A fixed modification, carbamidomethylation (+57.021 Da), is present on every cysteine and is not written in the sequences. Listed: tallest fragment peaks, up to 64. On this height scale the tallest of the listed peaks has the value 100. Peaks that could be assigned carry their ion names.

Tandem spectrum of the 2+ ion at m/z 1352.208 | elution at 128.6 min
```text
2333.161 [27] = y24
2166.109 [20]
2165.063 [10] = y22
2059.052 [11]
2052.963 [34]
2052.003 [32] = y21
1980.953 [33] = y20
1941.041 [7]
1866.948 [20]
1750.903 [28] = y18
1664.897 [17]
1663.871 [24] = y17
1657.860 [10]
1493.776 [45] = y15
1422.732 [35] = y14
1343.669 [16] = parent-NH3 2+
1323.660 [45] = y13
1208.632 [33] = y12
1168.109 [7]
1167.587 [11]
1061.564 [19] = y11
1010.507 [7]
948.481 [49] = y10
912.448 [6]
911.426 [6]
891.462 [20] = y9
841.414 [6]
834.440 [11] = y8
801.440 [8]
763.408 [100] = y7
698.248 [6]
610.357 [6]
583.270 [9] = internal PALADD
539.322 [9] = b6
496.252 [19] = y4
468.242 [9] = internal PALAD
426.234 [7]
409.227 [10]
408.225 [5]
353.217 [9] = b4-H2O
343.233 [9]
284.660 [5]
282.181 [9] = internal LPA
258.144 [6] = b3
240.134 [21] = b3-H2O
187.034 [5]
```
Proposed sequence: LSGLPALADDSGLAVDFLGGAPGIYSAR
Confidence: possible
Alternatives: ISGLPALADDSGLAVDFLGGAPGIYSAR - possible
I/L variants: identical fragment masses.
Neutral mass: 2702.401 Da

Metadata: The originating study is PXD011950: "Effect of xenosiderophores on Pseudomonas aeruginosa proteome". The sample was prepared from Pseudomonas aeruginosa PAO1. Conditions of this sample: strain: PAO1; material: cell lysate; medium: iron-starvation medium. Digestion of the proteins employed trypsin. Instrument of acquisition: Q Exactive.